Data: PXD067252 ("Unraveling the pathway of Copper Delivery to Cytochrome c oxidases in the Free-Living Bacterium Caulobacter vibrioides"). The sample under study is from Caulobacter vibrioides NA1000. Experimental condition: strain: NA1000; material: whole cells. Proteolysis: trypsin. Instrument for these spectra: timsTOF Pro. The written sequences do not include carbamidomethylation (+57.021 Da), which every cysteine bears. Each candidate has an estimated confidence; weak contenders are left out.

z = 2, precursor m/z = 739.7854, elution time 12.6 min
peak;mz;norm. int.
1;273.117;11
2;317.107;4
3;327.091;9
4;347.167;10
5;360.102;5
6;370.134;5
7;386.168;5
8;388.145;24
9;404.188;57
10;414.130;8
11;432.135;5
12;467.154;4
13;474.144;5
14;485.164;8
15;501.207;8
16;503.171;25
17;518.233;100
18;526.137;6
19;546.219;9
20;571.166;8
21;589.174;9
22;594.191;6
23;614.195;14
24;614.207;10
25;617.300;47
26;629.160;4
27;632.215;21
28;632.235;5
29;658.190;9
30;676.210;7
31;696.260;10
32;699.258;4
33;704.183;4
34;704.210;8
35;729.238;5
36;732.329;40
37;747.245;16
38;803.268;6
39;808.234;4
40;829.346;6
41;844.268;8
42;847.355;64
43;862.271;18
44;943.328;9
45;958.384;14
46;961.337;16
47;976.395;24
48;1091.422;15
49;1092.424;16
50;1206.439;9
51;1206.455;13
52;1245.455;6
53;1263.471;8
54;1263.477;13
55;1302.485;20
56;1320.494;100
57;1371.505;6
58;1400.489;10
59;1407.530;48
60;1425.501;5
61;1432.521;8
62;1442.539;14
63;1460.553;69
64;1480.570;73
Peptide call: ASGGDDEDDVNGGDR
Match confidence: 0.99
Mods: none | Chemical formula: C54H83N19O30 | Mass error: +0.6 ppm | Cleavages seen: 12 of 14 | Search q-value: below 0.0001 | Protein match: Ribonuclease E (rne, A0A0H3CAR6) | Observed mass: 1477.556 Da | Stretches of unproven order: G13-R15
Interpreted peaks: 347.17 (y3), 404.19 (y4), 518.23 (y5), 617.30 (y6), 732.33 (y7), 847.36 (y8), 976.40 (y9), 1091.42 (y10), 546.22 (y10++), 1206.46 (y11), 1263.47 (y12), 632.24 (y12++), 1320.49 (y13), 1407.53 (y14), 273.12 (b4), 388.15 (b5), 503.17 (b6), 632.22 (b7), 747.25 (b8), 862.27 (b9), 961.34 (b10), 501.21 (y5-NH3), 829.35 (y8-H2O), 958.38 (y9-H2O), 1245.46 (y12-H2O), 1302.49 (y13-H2O), 370.13 (b5-H2O), 485.16 (b6-H2O), 614.21 (b7-H2O), 729.24 (b8-H2O), 844.27 (b9-H2O), 943.33 (b10-H2O), 317.11 (int(SGGD)), 360.10 (int(DDE)), 386.17 (int(DVNG)), 1092.42 (y10 isotope)